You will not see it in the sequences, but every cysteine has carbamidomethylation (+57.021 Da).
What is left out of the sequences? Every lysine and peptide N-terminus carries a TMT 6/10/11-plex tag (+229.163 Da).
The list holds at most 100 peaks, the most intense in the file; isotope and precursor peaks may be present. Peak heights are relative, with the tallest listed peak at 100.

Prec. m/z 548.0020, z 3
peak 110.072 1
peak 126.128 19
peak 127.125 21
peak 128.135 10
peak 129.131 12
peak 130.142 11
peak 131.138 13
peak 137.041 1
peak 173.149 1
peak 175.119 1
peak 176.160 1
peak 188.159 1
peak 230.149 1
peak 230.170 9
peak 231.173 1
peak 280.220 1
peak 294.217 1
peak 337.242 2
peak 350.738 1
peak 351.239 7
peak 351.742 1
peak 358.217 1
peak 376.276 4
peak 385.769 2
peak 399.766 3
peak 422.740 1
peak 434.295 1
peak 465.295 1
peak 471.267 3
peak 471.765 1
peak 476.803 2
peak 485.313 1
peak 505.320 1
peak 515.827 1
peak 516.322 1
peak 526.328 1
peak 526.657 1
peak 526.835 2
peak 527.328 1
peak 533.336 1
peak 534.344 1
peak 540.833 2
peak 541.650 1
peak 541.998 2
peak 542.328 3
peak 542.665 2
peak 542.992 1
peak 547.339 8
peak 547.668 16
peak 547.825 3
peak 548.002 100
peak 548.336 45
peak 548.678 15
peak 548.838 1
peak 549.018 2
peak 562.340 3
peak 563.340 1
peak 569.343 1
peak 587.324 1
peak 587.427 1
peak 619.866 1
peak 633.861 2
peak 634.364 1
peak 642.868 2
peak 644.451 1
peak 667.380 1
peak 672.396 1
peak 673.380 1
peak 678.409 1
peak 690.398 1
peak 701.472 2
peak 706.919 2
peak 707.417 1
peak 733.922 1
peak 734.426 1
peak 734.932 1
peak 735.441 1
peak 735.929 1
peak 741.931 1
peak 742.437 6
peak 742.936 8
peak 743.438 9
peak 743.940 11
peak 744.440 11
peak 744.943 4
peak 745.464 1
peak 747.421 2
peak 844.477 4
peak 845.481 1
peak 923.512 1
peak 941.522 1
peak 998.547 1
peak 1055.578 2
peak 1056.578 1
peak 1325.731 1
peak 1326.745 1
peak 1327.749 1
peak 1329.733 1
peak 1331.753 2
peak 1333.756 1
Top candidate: KGGPPGQGEK
P(correct): 0.99
Precursor error: +1.4 ppm | Cleavages seen: 9 of 9 | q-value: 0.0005 | Protein match: Ribosome biogenesis regulatory protein homolog (Rrs1, Q9CYH6) | Species: Mus musculus | Observed mass: 1640.984 Da
Fragment ions:
precursor^3+	548.00
precursor^3+ isotope	548.34
reporter ion	127.13
reporter ion	126.13
reporter ion	131.14
reporter ion	129.13
reporter ion	130.14
reporter ion	128.14
tag ion	230.17
b3^2+	351.24
y1	376.28
y6	844.48
b4^2+	399.77
precursor-NH3^3+	542.33
y3	562.34
y7^2+	471.27
b7^2+	540.83
b3	701.47
y5	747.42
b6^2+	476.80
precursor-H2O^3+	542.00
y9	1055.58
b9^2+	633.86
precursor-NH3^3+ isotope	542.67
b3^2+ isotope	351.74
b8^2+	569.34
y4	690.40
b1	587.43
y6 isotope	845.48
y7	941.52
y2	505.32
y3 isotope	563.34
b9^2+ isotope	634.36
y6^2+	422.74
b2	644.45
b1^2+	294.22
y8	998.55
y7^2+ isotope	471.77
y9 isotope	1056.58
y7-H2O	923.51
tag ion isotope	231.17

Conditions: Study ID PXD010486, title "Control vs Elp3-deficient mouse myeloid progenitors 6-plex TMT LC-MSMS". The sample under study is from Mus musculus. The study asks how loss of the tRNA-modifying Elongator subunit Elp3 changes the proteome of mouse bone marrow myeloid progenitors. Three pooled control (Elp3fl/fl) and three Elp3-deficient (Elp3fl/fl vav-iCre) samples were labelled with TMT 6-plex, combined and analysed together. Sample details: material: bone marrow myeloid progenitor cells (Lineage- Sca1- Kit+); genotypes mixed: control (Elp3 floxed) and Elp3-deficient (Elp3 floxed vav-iCre), 3 each. Protein cleavage by trypsin. Acquisition was done on Q Exactive.